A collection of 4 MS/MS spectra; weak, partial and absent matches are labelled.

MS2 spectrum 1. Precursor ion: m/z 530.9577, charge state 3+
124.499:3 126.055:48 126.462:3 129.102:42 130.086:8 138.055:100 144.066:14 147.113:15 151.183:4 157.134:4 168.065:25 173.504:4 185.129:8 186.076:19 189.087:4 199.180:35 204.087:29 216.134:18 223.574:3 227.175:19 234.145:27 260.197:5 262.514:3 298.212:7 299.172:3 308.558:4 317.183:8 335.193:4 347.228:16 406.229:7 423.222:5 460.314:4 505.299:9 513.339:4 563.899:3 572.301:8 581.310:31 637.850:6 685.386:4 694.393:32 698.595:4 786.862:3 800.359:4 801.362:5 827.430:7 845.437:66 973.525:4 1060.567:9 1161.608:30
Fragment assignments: 147.113 (y1 +K), 234.145 (y2 +S), 335.193 (y3 +T), 406.229 (y4 +A), 505.299 (y5 +V), 845.437 (y8 +PQD), 423.222 (y8++), 973.525 (y9 +K), 1060.567 (y10 +S), 1161.608 (y11 +T), 581.310 (y11++), 637.850 (y12++ +I), 227.175 (b2 +LI), 129.102 (y1-H2O), 130.086 (y1-NH3), 216.134 (y2-H2O), 317.183 (y3-H2O), 827.430 (y8-H2O), 572.301 (y11-H2O++), 199.180 (a2), 138.055 (oxonium HexNAc fragment), 144.066 (oxonium HexNAc fragment), 168.065 (oxonium HexNAc-2H2O), 186.076 (oxonium HexNAc-H2O), 204.087 (oxonium HexNAc), 694.393 (Y0++), 189.087 (int(TS))
Ranking:
1. LITSKPQDVATSK with O-linked sugar of composition HexNAc1 (+203.079 Da) (unlocalised), probability 0.90
Measured neutral mass: 1589.851 Da

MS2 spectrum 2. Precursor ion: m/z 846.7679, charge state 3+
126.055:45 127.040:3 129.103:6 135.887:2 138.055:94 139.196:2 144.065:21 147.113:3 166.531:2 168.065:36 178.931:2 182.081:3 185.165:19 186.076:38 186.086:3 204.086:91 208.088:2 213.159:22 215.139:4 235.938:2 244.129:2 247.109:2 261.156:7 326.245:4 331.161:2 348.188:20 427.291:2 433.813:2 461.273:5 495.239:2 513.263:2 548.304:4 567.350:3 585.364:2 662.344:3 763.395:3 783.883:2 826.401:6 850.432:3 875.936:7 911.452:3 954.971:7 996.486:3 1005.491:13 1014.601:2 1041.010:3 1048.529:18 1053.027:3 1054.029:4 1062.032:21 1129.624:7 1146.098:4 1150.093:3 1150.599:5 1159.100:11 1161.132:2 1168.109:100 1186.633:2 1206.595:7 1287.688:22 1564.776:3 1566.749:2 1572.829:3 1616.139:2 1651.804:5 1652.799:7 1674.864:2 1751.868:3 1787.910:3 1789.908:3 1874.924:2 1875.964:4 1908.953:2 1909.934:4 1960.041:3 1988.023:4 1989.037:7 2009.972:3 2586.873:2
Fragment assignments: 147.113 (y1 +K), 261.156 (y2 +N), 348.188 (y3 +S), 461.273 (y4 +I), 548.304 (y5 +S), 662.344 (y6 +N), 763.395 (y7 +T), 850.432 (y8 +S), 1048.529 (y10 +PT), 1206.595 (y12 +GT), 1564.776 (y15 +SRD), 1651.804 (y16 +S), 826.401 (y16++), 875.936 (y17++ +V), 911.452 (y18++ +A), 1908.953 (y19 +S), 954.971 (y19++), 2009.972 (y20 +T), 1005.491 (y20++), 1062.032 (y21++ +I), 213.159 (b2 +VI), 326.245 (b3 +I), 427.291 (b4 +T), 585.364 (b6 +SA), 1014.601 (b10), 1129.624 (b11 +D), 1186.633 (b12 +G), 1287.688 (b13 +T), 1572.829 (b16 +PTS), 1787.910 (b18 +TN), 1874.924 (b19 +S), 1988.023 (b20 +I), 129.103 (y1-H2O), 244.129 (y2-NH3), 331.161 (y3-NH3), 996.486 (y20-H2O++), 1053.027 (y21-H2O++), 567.350 (b6-H2O), 185.165 (a2), 1960.041 (a20), 138.055 (oxonium HexNAc fragment), 144.065 (oxonium HexNAc fragment), 168.065 (oxonium HexNAc-2H2O), 186.076 (oxonium HexNAc-H2O), 204.086 (oxonium HexNAc), 1168.109 (Y0++), 215.139 (int(IT)), 1652.799 (y16 isotope), 1989.037 (b20 isotope)
Ranking:
1. VIITSAVSSRDGTPTSTNSISNK plus O-linked sugar of composition HexNAc1 (+203.079 Da), site not determined, probability 0.90
Measured neutral mass: 2537.282 Da

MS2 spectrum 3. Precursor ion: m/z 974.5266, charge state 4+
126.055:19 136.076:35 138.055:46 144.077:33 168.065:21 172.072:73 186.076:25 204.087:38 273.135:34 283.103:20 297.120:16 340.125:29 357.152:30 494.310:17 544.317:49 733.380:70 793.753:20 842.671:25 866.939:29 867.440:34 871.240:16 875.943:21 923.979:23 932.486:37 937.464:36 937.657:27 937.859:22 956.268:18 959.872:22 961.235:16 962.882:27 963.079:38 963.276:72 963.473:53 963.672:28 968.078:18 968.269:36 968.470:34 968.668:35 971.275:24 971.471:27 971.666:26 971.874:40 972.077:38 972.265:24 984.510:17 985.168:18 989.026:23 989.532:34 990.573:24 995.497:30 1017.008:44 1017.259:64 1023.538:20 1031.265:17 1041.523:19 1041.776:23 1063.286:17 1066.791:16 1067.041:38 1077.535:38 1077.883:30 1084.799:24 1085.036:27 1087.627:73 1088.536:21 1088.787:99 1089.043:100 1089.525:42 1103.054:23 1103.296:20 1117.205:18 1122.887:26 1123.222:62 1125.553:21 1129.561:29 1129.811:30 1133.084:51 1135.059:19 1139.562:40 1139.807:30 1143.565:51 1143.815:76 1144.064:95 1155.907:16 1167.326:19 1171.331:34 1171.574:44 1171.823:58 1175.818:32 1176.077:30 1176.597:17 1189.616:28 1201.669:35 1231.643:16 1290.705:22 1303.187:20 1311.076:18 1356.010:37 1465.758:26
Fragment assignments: nothing assigned
Ranking: no reliable match
Measured neutral mass: 3894.077 Da

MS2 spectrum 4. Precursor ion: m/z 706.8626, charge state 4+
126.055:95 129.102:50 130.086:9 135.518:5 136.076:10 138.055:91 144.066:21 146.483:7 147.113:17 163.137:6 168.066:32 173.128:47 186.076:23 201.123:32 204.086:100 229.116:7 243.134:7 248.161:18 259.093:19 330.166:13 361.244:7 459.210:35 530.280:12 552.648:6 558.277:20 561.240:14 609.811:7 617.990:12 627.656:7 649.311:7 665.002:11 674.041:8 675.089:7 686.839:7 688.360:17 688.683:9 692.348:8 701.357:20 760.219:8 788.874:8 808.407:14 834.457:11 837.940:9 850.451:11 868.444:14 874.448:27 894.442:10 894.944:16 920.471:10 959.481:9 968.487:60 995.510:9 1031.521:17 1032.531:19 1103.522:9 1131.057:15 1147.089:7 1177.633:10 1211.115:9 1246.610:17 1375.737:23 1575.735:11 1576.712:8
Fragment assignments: 147.113 (y1 +K), 248.161 (y2 +T), 361.244 (y3 +I), 834.457 (y8), 1177.633 (y11 +TLE), 1375.737 (y13 +PT), 688.360 (y13++), 968.487 (y18++), 1032.531 (y19++ +K), 688.683 (y19+++), 1211.115 (y22++ +EEV), 201.123 (b2 +SL), 330.166 (b3 +E), 459.210 (b4 +E), 558.277 (b5 +V), 995.510 (b9), 1246.610 (b11 +NH), 894.442 (b16++), 692.348 (b19+++ +SSL), 1131.057 (b21++ +AD), 129.102 (y1-H2O), 130.086 (y1-NH3), 530.280 (y5-NH3), 959.481 (y18-H2O++), 173.128 (a2), 138.055 (oxonium HexNAc fragment), 144.066 (oxonium HexNAc fragment), 168.066 (oxonium HexNAc-2H2O), 186.076 (oxonium HexNAc-H2O), 204.086 (oxonium HexNAc), 874.448 (Y0+++), 243.134 (int(LE)), 259.093 (int(EE)), 561.240 (int(PPDNH)), 894.944 (b16++ isotope)
Ranking:
1. SLEEVKPPDNHPTTLESSLADITK with O-linked sugar of composition HexNAc1 (+203.079 Da) (unlocalised), probability 0.90
Measured neutral mass: 2823.421 Da

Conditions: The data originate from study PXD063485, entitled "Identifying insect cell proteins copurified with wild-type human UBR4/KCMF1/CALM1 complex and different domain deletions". Sample: Trichoplusia ni. Conditions of this sample: strain: High Five cells; material: purified recombinant human UBR4/KCMF1/CALM1 complex with copurified insect proteins; extract: HisTrap affinity and size-exclusion purification. The protease here was trypsin. For these measurements the instrument was Orbitrap Exploris 480 and fragmentation was done by HCD.